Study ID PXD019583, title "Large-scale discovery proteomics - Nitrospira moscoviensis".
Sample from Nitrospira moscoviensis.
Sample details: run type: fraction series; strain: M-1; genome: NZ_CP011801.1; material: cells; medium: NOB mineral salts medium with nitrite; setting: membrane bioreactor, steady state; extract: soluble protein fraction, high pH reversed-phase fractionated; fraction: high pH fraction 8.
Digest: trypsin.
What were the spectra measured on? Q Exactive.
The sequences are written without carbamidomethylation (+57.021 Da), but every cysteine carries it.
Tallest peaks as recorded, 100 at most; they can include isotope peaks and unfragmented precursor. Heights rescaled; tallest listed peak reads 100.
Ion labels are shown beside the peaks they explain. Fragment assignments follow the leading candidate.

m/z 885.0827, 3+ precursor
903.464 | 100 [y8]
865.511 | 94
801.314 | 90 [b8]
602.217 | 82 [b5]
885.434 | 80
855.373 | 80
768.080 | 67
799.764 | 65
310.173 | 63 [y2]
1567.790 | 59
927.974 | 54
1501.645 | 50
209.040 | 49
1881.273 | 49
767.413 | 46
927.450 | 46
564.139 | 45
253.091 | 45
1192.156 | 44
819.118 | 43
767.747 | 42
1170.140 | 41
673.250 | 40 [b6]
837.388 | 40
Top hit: YADHDAGAPMSDVLGHIHAASQVYK
Confidence in the match: 60%
Lower-ranked matches: none of these - 40%
Precursor neutral mass: 2652.226 Da